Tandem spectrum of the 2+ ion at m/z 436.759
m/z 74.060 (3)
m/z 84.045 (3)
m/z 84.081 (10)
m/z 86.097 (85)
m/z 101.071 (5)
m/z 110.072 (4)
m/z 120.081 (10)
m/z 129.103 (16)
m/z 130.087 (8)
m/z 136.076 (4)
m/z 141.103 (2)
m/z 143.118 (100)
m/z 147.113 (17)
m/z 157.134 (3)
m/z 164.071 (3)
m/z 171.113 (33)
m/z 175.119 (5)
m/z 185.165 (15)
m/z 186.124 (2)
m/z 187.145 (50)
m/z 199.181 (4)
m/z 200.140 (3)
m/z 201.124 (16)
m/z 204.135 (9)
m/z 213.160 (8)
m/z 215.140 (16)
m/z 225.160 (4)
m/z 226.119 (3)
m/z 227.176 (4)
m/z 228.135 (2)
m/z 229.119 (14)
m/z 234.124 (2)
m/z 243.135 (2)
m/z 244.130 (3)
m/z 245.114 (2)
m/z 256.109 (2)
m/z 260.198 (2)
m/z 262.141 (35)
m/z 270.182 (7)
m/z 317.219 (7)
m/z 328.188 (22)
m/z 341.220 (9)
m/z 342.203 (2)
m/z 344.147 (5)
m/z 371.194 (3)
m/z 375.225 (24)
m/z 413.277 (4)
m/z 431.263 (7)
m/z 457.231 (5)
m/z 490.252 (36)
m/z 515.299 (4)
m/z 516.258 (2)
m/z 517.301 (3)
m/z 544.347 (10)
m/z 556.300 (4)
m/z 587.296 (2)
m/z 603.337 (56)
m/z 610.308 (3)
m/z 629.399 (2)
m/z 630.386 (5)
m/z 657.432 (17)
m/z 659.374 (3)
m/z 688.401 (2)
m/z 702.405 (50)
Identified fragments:
- 147.113: y1 +K
- 262.141: y2 +N(+0.98)
- 375.225: y3 +L
- 490.252: y4 +N(+0.98)
- 603.337: y5 +L
- 702.405: y6 +V
- 171.113: b1 +(+42.01)-K
- 270.182: b2 +V
- 129.103: y1-18
- 130.087: y1-17
- 244.130: y2-18
- 245.114: y2-17
- 143.118: a1
- 185.165: VL-28 internal
- 201.124: LN(+0.98)-28 internal
- 213.160: VL internal
- 229.119: LN(+0.98) internal
- 328.188: VLN(+0.98) internal
- 342.203: LN(+0.98)L internal
- 344.147: N(+0.98)LN(+0.98) internal
- 457.231: LN(+0.98)LN(+0.98) internal
- 84.081: immonium K-17
- 86.097: immonium L/I
ID: (+42.01)-KVLN(+0.98)LN(+0.98)K
Probability: 99%
Mods: acetylation on the N-terminus, deamidation on N4 and deamidation on N6
Bond coverage: 6 of 6
Measured neutral mass: 871.503 Da

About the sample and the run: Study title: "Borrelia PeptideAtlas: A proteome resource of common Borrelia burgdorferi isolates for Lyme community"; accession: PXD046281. Species of origin: Borreliella burgdorferi. Experimental condition: run type: fraction series; strain: B31-5A4; extract: total proteome, high pH reversed-phase fractionation; fraction: fraction 12.